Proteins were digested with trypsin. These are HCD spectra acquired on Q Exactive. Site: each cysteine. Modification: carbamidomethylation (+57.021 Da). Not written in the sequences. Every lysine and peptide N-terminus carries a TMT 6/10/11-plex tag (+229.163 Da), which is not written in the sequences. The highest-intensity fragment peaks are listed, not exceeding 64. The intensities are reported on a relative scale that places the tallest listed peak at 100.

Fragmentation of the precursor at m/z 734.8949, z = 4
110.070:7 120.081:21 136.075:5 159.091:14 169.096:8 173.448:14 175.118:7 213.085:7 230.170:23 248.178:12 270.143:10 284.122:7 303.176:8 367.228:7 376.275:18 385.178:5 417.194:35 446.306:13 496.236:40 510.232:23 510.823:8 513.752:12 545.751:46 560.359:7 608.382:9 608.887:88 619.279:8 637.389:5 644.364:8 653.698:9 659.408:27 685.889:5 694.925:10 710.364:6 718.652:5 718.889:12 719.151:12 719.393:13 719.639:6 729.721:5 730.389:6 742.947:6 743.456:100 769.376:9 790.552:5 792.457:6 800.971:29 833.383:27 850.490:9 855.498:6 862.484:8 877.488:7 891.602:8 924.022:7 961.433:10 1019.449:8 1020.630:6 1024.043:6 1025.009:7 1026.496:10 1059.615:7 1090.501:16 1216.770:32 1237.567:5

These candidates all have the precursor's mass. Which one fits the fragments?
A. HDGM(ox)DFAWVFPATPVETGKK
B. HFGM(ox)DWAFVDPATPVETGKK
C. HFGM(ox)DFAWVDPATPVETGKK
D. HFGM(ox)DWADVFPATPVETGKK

Select B (HFGM(ox)DWAFVDPATPVETGKK). Matched b and y ion counts: 16 for A, 24 for B, 19 for C and 20 for D.

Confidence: 0.99
Fragment matches: 110.07 is imm. H | 120.08 is imm. F | 159.09 is imm. W | 169.10 is internal-PA | 213.09 is internal-DP | 230.17 is tag ion | 270.14 is internal-PAT | 284.12 is internal-DPA | 367.23 is b1 | 376.28 is y1 | 417.19 is b5 2+ | 446.31 is y4 2+ | 510.23 is b6 2+ | 510.82 is y5 2+ | 545.75 is b7 2+ | 560.36 is y6 2+ | 608.89 is y7 2+ | 619.28 is b8 2+ | 659.41 is y8 2+ | 694.93 is y9 2+ | 718.89 is prec-CH4SO 4+ | 730.39 is prec-H2O 4+ | 743.46 is y10 2+ | 769.38 is b5-CH4SO | 790.55 is y3 | 792.46 is y11-NH3 2+ | 800.97 is y11 2+ | 833.38 is b5 | 850.49 is y12 2+ | 891.60 is y4 | 924.02 is y13 2+ | 1019.45 is b6 | 1020.63 is y5 | 1026.50 is b7-CH4SO | 1090.50 is b7 | 1216.77 is y7 | 1237.57 is b8